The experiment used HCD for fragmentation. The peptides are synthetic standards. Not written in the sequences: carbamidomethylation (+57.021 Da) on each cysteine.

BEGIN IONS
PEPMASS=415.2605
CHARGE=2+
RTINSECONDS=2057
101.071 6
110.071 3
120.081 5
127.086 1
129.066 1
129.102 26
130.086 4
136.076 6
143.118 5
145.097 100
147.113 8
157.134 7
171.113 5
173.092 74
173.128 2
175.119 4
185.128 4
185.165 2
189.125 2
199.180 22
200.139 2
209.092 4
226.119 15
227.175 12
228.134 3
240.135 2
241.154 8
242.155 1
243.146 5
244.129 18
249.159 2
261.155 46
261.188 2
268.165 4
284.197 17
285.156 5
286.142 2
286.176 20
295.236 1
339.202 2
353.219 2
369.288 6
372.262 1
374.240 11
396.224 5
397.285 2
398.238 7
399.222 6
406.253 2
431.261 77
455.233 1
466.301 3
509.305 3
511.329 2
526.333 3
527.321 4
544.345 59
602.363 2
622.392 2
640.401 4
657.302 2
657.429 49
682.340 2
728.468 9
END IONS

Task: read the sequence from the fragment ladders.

Precursor m/z = 415.2605, charge = 2+, neutral mass = 828.506 Da.

From a start of water plus a proton (19.018), the y ions read from the C-terminal end:
y1 147.113: +128.095 = K
y2 261.155: +114.042 = N
y3 374.240: +113.085 = L/I
y4 431.261: +57.021 = G
y5 544.345: +113.084 = L/I
y6 657.429: +113.084 = L/I
y7 728.468: +71.039 = A
From: last y ion; to: whole peptide (MH+); difference: 101.05 = T

b ions: N-terminus first, starting mass one proton (1.007):
b2 173.092: +172.085 = possibly A + T
b3 286.176: +113.084 = L/I

The matched peptide is TALLGLNK, calculated mass 828.507 Da. These steps cannot tell L from I.

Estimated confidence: high, 99%
What each peak is: y1-18 129.102, y1-17 130.086, int(LG-28) 143.118, a2 145.097, y1 147.113, int(AL-28) 157.134, int(LG) 171.113, b2 173.092, int(AL) 185.128, int(LL-28) 199.180, int(LN-28) 200.139, int(LL) 227.175, int(LN) 228.134, y2-18 243.146, y2-17 244.129, y2 261.155, b3-18 268.165, int(LLG) 284.197, int(GLN) 285.156, b3 286.176, y3 374.240, int(LGLN) 398.238, parent-18^2+ 406.253, y4 431.261, y5-17 527.321, y5 544.345, y6-17 640.401, y6 657.429, y7 728.468